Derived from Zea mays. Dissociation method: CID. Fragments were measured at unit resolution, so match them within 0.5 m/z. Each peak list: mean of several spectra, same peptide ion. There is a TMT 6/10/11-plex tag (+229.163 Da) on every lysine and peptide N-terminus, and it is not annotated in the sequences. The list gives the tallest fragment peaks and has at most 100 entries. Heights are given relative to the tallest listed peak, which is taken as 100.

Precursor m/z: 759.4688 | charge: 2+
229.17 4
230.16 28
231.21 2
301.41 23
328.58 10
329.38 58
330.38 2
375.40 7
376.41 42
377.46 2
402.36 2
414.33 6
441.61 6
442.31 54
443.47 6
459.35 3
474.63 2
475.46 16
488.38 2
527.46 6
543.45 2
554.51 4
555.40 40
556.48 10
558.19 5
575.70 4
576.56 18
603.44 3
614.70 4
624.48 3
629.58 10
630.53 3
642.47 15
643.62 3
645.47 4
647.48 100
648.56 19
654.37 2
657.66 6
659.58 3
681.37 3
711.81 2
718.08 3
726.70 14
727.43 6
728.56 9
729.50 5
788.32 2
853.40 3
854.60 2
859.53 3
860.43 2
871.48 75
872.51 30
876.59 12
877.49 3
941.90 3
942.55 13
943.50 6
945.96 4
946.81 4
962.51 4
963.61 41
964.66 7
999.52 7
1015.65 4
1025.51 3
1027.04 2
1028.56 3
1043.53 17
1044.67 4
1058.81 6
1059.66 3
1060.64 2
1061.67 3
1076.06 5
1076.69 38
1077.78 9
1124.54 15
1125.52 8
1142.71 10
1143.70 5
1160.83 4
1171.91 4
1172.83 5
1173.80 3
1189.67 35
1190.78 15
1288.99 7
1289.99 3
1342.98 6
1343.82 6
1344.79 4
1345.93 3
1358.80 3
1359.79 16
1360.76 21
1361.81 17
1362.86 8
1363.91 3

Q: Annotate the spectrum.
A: 376.41: y1 +K, 475.46: y2 +V, 576.56: y3 +T, 647.48: y4 +A, 876.59: y6 +ND, 963.61: y7 +S, 1076.69: y8 +L, 1189.67: y9 +I, 329.38: b1 +V, 442.31: b2 +I, 555.40: b3 +L, 642.47: b4 +S, 871.48: b6 +ND, 942.55: b7 +A, 1043.53: b8 +T, 1142.71: b9 +V, 629.58: y4-H2O, 859.53: y6-NH3, 624.48: b4-H2O, 1124.54: b9-H2O, 301.41: a1, 414.33: a2, 527.46: a3, 728.56: a5, 377.46: y1 iso1, 443.47: b2 iso1, 556.48: b3 iso1, 643.62: b4 iso1, 648.56: y4 iso1, 860.43: y6-NH3 iso1, 872.51: b6 iso1, 877.49: y6 iso1, 943.50: b7 iso1, 964.66: y7 iso1, 1044.67: b8 iso1, 1077.78: y8 iso1, 1125.52: b9-H2O iso1, 1143.70: b9 iso1, 1190.78: y9 iso1

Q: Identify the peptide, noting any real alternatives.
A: VILSNDATVK, very high